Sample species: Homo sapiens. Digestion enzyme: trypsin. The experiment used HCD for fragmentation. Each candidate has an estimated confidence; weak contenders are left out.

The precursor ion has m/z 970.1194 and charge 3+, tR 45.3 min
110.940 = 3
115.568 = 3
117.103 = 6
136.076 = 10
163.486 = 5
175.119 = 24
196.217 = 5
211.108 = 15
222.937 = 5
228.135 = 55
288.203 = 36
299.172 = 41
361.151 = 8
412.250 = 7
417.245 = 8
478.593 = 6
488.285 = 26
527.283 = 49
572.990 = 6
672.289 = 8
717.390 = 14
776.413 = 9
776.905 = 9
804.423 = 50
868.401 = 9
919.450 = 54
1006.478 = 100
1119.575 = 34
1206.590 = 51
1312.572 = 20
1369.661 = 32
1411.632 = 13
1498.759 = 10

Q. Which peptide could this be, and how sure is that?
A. VQALDPDEGSNGEVQYSLSN[Deamidated]STQAELR (very strong)

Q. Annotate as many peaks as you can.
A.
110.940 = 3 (none)
115.568 = 3 (none)
117.103 = 6 (none)
136.076 = 10 (imm Y)
163.486 = 5 (none)
175.119 = 24 (y1)
196.217 = 5 (none)
211.108 = 15 (b2-NH3)
222.937 = 5 (none)
228.135 = 55 (b2)
288.203 = 36 (y2)
299.172 = 41 (b3)
361.151 = 8 (none)
412.250 = 7 (none)
417.245 = 8 (y3)
478.593 = 6 (none)
488.285 = 26 (y4)
527.283 = 49 (b5)
572.990 = 6 (none)
672.289 = 8 (none)
717.390 = 14 (y6)
776.413 = 9 (none)
776.905 = 9 (none)
804.423 = 50 (y7)
868.401 = 9 (b8)
919.450 = 54 (y8)
1006.478 = 100 (y9)
1119.575 = 34 (y10)
1206.590 = 51 (y11)
1312.572 = 20 (b13)
1369.661 = 32 (y12)
1411.632 = 13 (b14)
1498.759 = 10 (none)

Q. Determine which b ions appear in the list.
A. b2, b3, b5, b8, b13 and b14.

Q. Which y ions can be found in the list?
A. y1, y2, y3, y4, y6, y7, y8, y9, y10, y11 and y12.

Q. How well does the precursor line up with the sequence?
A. The m/z calculates to 970.1196, so the error is -0.2 ppm.

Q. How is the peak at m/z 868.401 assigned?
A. m/z 868.401 is b8: the first 8 residues (VQALDPDE), charge 1+.